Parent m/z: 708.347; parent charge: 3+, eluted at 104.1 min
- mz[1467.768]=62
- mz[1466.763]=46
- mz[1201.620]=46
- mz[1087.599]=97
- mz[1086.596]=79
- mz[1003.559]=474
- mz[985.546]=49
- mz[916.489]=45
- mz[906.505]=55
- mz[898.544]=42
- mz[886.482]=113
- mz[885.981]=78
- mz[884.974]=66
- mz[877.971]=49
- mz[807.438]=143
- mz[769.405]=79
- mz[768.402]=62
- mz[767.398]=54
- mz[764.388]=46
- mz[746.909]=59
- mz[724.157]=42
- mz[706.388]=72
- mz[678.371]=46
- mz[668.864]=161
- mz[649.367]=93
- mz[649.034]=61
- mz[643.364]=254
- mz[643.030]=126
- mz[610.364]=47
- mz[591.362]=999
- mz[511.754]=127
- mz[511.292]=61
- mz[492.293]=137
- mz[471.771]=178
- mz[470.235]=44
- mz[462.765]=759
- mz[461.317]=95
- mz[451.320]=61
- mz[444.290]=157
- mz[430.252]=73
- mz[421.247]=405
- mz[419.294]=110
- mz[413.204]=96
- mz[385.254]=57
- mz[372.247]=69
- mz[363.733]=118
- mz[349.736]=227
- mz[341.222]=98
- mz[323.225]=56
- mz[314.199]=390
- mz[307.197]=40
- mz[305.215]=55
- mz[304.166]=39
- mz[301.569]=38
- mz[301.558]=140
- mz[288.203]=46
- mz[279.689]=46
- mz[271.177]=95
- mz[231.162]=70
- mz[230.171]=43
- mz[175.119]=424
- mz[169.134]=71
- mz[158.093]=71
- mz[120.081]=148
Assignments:
mz,ion
591.362,y5
1003.559,y9
175.119,y1
421.247,b5-H3PO4++
314.199,b3-H3PO4++
120.081,imm. F
807.438,y7
492.293,y4
511.754,b6-H3PO4++
363.733,b4-H3PO4++
1087.599,y10-H3PO4 M+1
413.204,internal PVTD
271.177,y2-NH3
461.317,b1
1086.596,y10-H3PO4
706.388,y6
158.093,y1-NH3
231.162,b1++
305.215,tag ion
906.505,y8
985.546,y9-H2O
279.689,b2++
1201.620,y11-H3PO4
288.203,y2
470.235,b5++
304.166,internal VGF
Potential peptides:
1. (tmtpro)-RPS(ph)VDT(ph)PVTDVGFLR: 99%
Backbone bonds with an ion: 11 of 14 | Source protein: Brain-enriched guanylate kinase-associated protein (Begain, Q68EF6) | Residues: 244-258 | Residues whose order the peaks leave open: S3-D5, G12-F13

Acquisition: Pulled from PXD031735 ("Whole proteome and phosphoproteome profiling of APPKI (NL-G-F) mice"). Origin (species): Mus musculus. Recorded for this sample: material: brain. For digestion, trypsin was used. Spectra were recorded on Q Exactive HF using HCD fragmentation.